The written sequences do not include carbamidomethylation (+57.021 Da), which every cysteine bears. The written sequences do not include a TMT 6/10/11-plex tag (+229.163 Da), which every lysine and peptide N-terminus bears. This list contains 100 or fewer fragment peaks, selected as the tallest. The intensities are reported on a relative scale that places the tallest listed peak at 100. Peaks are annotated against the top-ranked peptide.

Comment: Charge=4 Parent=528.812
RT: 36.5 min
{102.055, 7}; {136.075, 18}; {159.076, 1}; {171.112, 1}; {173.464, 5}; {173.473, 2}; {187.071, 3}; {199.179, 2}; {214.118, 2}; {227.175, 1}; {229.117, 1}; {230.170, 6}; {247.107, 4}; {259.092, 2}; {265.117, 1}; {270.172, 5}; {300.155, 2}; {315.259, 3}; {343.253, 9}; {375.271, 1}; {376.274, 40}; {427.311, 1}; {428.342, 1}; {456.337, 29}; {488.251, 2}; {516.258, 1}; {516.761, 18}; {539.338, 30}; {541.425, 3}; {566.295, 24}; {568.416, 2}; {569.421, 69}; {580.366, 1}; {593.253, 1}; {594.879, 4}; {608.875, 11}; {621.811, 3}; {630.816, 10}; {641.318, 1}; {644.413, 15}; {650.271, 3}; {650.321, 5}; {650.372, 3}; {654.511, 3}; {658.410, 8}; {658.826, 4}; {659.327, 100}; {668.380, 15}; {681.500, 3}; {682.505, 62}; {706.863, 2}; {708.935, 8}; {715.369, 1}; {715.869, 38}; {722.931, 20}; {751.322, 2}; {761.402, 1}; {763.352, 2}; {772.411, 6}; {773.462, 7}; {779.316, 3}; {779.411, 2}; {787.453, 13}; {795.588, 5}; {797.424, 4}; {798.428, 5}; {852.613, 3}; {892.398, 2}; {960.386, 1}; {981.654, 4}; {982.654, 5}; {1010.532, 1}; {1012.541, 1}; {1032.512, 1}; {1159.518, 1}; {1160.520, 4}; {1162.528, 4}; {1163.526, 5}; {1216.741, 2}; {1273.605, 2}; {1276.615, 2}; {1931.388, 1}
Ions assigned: none made
Assignment: no reliable match

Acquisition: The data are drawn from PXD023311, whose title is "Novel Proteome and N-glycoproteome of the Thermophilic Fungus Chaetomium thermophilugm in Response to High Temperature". The sample was prepared from Thermochaetoides thermophila. Mycelium ground in liquid nitrogen, phenol extraction, trypsin digestion, TMT-10plex labelling, high-pH reversed-phase fractionation; HILIC glycopeptide enrichment with PNGase F deglycosylation; nanoLC-MS/MS data-dependent acquisition on Orbitrap. Recorded for this sample: strain: CGMCC 3.17990; material: mycelium; medium: CCM medium; time: 3 days growth; temperature: 30, 50 and 55 °C mixed in one TMT set; fraction: 10. Proteolytic enzyme: trypsin. Instrument: Q Exactive Plus (fragmentation by HCD).